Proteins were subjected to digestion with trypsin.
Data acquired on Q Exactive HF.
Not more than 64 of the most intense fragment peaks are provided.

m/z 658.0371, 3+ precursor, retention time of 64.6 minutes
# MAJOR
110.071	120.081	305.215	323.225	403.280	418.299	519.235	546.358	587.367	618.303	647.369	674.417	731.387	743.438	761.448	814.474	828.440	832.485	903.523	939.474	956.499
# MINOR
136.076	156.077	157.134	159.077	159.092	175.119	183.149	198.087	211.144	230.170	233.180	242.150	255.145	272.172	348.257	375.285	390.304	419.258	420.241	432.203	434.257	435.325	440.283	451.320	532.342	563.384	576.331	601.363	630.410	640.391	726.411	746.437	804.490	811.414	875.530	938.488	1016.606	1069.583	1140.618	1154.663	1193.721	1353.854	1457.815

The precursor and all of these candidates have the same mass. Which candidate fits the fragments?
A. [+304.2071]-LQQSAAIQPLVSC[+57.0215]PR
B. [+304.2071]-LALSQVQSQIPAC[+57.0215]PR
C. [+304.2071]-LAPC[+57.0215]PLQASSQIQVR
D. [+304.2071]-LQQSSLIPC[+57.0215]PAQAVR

Option A, [+304.2071]-LQQSAAIQPLVSC[+57.0215]PR. Tally of matched b and y ions: 17 for A, 4 for B, 2 for C and 5 for D.

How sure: 0.99
Explained peaks:
- internal-SA, 159.077
- y1, 175.119
- internal-PL-CO, 183.149
- internal-PL, 211.144
- internal-IQ, 242.150
- y2-NH3, 255.145
- y2, 272.172
- whole tag, 305.215
- a1, 390.304
- b1, 418.299
- y3, 432.203
- y4, 519.235
- b2, 546.358
- y5, 618.303
- b3, 674.417
- y6, 731.387
- b4-H2O, 743.438
- b4, 761.448
- a5, 804.490
- y7-NH3, 811.414
- b5-H2O, 814.474
- y7, 828.440
- b5, 832.485
- a6, 875.530
- b6, 903.523
- y8-H2O, 938.488
- y8-NH3, 939.474
- y8, 956.499
- b7, 1016.606
- y9, 1069.583
- y10, 1140.618